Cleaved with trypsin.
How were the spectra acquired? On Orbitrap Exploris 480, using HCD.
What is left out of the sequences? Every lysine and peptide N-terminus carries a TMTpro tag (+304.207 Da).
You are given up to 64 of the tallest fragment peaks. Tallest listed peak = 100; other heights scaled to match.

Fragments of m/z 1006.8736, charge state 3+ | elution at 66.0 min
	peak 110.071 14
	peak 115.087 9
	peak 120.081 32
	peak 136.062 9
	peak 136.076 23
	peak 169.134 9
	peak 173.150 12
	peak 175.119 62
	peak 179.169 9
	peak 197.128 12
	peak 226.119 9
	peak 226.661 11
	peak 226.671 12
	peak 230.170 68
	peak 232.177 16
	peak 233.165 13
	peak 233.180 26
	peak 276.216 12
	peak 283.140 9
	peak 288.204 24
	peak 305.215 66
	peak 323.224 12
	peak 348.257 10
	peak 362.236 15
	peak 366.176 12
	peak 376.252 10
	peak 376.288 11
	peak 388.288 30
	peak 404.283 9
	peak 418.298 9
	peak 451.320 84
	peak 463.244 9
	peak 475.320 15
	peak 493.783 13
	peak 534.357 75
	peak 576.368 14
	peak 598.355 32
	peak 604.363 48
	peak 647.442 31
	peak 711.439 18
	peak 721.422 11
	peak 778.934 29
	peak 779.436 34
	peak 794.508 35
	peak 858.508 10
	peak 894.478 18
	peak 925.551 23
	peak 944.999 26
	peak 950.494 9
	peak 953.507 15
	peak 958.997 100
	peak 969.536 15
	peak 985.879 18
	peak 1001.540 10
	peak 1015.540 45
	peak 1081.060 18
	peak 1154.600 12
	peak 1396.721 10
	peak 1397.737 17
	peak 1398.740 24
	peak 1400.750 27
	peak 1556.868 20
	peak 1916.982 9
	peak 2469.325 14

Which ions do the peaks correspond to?
451.320 = y1 +K; 598.355 = y2 +M[Oxidation]; 711.439 = y3 +L; 858.508 = y4 +F; 362.236 = b1 +G; 475.320 = b2 +L; 604.363 = b3 +E; 493.783 = b6 2+ +PER; 721.422 = b11 2+; 1556.868 = b12 +D; 778.934 = b12 2+; 894.478 = b15 2+ +SSG; 1916.982 = b16 +E; 958.997 = b16 2+; 1015.540 = b17 2+ +L; 1081.060 = b18 2+ +M; 1154.600 = b19 2+ +F; 534.357 = y2-CH4SO; 647.442 = y3-CH4SO; 794.508 = y4-CH4SO; 925.551 = y5-CH4SO; 969.536 = b6-NH3; 950.494 = b16-NH3 2+; 576.368 = a3; 120.081 = imm(F); 305.215 = cleaved tag; 779.436 = b12 2+ iso1

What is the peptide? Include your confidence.
GLEPERIIGATDSSGELMFLM[Oxidation]K, probability 99%

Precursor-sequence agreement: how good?
The calculated m/z comes out at 1006.8760, for an error of -2.4 ppm.

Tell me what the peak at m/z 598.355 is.
The m/z 598.355 peak is y2, meaning the last 2 residues (MK), charge 1+.